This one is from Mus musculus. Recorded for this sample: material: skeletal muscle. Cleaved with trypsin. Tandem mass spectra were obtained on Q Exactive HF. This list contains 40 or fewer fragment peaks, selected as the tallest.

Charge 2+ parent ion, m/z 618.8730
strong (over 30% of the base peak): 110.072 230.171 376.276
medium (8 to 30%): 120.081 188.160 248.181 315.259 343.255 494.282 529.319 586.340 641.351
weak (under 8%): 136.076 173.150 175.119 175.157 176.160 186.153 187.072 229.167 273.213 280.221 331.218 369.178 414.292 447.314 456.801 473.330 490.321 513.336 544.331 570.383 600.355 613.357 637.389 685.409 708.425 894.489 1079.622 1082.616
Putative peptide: [+229.1629]-LADAFNK[+229.1629]
Estimated probability: 99%
Alternative assignments: n/a
PTMs: a TMT 6/10/11-plex tag on the N-terminus and a TMT 6/10/11-plex tag on K7
Chemical formula: C51[13C]8H95N11[15N]2O15
Intensity explained: 53%
Cleavages seen: 6 of 6
From protein: Exportin-4 (Xpo4, Q9ESJ0)
Organism: Mus musculus
Precursor neutral mass: 1235.731 Da
Stretches of unproven order: none
Fragment matches: 120.081 is imm F; 230.171 is tag ion; 315.259 is a_1+; 343.255 is b_1+; 376.276 is y_1+; 414.292 is b_2+; 490.321 is y_2+; 529.319 is b_3+; 600.355 is b_4+; 637.389 is y_3+; 708.425 is y_4+; 894.489 is y_6+